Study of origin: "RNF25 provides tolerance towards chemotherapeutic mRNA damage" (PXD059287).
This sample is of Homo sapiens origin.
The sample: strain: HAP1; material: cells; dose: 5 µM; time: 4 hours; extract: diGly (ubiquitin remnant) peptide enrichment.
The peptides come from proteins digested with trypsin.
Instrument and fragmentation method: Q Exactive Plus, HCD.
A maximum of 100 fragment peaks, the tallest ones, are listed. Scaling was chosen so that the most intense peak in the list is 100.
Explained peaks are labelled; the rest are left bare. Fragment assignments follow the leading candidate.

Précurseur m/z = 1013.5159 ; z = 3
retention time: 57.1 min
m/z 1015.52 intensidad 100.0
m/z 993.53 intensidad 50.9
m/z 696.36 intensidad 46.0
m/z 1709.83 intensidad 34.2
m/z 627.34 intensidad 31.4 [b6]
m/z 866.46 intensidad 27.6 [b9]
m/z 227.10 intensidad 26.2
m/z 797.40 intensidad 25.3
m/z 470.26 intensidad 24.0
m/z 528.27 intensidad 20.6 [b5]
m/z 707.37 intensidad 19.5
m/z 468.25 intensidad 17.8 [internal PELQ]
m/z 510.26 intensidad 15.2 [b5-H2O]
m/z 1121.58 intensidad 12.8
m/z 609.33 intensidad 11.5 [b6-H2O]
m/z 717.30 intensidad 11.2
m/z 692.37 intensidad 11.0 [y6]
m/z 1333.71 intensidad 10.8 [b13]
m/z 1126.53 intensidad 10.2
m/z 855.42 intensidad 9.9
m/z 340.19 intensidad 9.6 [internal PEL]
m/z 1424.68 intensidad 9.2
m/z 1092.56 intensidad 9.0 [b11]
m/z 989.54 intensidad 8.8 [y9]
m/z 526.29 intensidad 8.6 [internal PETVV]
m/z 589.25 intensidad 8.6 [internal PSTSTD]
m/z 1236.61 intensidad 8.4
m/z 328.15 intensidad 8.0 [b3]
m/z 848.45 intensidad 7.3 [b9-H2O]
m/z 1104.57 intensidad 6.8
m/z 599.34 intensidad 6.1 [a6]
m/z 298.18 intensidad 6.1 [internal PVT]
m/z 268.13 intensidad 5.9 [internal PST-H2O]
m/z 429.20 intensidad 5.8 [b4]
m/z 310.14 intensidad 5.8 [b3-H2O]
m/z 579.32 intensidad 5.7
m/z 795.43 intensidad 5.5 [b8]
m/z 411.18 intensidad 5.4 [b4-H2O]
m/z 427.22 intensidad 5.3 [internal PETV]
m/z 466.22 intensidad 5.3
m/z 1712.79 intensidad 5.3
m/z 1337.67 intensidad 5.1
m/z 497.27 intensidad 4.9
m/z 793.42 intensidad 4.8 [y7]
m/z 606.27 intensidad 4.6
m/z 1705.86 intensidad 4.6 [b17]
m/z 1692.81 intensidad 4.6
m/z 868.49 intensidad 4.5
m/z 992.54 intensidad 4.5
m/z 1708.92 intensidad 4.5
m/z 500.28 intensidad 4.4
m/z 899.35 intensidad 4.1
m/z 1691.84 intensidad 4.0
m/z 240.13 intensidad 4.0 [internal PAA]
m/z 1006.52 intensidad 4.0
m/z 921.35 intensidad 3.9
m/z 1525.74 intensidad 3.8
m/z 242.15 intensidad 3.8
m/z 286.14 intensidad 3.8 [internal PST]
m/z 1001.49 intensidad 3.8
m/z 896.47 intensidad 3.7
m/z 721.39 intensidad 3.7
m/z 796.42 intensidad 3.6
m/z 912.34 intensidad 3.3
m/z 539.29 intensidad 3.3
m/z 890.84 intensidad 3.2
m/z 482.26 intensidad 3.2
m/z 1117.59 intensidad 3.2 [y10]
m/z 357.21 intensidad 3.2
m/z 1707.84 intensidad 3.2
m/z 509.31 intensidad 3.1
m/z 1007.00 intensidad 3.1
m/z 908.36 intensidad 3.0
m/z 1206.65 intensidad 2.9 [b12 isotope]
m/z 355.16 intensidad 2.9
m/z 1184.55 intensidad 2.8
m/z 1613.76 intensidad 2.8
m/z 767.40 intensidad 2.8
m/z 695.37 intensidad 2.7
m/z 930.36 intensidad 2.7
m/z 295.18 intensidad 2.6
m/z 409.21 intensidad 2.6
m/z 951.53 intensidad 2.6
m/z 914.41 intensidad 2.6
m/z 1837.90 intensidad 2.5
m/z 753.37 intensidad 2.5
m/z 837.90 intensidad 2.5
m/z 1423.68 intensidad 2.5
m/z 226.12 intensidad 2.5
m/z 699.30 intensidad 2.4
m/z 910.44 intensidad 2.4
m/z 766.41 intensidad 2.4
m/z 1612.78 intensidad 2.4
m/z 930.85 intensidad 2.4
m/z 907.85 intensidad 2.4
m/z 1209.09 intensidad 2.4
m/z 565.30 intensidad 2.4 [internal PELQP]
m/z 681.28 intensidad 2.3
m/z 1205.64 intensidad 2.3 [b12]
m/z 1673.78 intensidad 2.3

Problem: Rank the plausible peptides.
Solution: TPETVVPAAPELQPSTSTDQPVTPEPTSR(+6.02) [very strong]